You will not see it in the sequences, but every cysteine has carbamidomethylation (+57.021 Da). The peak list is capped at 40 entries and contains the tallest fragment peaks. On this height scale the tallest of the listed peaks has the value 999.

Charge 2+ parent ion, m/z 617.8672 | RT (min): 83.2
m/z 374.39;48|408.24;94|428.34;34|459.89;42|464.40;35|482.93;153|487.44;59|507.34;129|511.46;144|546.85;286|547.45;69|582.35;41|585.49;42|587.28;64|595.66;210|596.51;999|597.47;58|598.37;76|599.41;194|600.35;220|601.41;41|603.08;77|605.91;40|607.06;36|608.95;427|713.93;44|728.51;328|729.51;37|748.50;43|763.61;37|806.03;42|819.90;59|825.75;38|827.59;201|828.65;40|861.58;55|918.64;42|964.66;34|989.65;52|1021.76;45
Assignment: [+43.0058]-VAGHVLQIGAVK (high)
Calculated monoisotopic mass: 1233.7194 Da; Mass error: +0.4 ppm; Share of listed intensity explained: 49%; Bonds covered: 9 of 11; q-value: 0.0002; From protein: Chorismate synthase (aroC, P31104); Location: 159-170; Protein's organism: Bacillus subtilis; Residues whose order the peaks leave open: L6-Q7, V11-K12
Labelled peaks:
| m/z | ion |
|---|---|
| 374.39 | y4 |
| 408.24 | b4 |
| 482.93 | y9²⁺ |
| 487.44 | y5 |
| 507.34 | b5 |
| 511.46 | y10²⁺ |
| 546.85 | y11²⁺ |
| 598.37 | y6-NH3 |
| 608.95 | precursor-H2O²⁺ |
| 728.51 | y7 |
| 729.51 | y7 M+1 |
| 748.50 | b7 |
| 827.59 | y8 |
| 828.65 | y8 M+1 |
| 861.58 | b8 |
| 918.64 | b9 |
| 964.66 | y9 |
| 989.65 | b10 |
| 1021.76 | y10 |

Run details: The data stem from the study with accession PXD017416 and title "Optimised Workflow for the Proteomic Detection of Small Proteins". The origin of the sample is Bacillus subtilis subsp. subtilis str. 168. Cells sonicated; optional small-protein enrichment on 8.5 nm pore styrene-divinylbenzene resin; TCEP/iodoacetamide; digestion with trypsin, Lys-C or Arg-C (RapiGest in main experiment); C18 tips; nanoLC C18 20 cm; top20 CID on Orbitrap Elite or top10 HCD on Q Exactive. The enzyme used for digestion was trypsin. Acquired with CID fragmentation. Expect fragment mass errors of up to 0.5 m/z.